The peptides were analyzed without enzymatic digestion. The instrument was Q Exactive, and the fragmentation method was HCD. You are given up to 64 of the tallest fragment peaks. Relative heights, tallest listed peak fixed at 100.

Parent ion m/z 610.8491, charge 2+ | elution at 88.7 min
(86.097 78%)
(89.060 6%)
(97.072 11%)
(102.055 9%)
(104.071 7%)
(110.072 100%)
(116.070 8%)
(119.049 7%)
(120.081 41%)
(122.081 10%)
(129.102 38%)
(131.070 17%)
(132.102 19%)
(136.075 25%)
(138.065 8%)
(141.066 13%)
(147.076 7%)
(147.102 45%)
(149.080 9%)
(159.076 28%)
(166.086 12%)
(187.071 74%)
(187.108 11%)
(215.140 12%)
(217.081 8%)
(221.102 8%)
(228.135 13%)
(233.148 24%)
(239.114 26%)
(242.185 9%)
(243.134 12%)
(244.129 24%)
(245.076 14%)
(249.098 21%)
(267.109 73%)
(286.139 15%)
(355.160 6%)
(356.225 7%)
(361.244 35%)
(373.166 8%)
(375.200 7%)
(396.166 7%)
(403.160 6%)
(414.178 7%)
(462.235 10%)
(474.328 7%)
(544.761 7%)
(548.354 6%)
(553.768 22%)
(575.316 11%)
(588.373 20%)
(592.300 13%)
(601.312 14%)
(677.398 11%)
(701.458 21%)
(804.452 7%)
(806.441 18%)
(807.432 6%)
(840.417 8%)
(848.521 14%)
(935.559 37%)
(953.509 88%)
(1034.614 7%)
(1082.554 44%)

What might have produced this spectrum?
GEVSFINIKTL
How sure: almost certain

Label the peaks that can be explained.
86.097 [immonium L/I], 102.055 [immonium E], 120.081 [immonium F], 132.102 [y1], 159.076 [a2], 187.071 [b2], 215.140 [y2-H2O], 233.148 [y2], 286.139 [b3], 355.160 [b4-H2O], 361.244 [y3], 373.166 [b4], 375.200 [internal FIN], 462.235 [internal SFIN], 474.328 [y4], 588.373 [y5], 701.458 [y6], 848.521 [y7], 935.559 [y8], 1034.614 [y9]
Likely also present: HEFEELFRL [z=2] - 267.109 [b2], 414.178 [b3], 548.354 [y4], 677.398 [y5], 806.441 [y6], 953.509 [y7], 1082.554 [y8]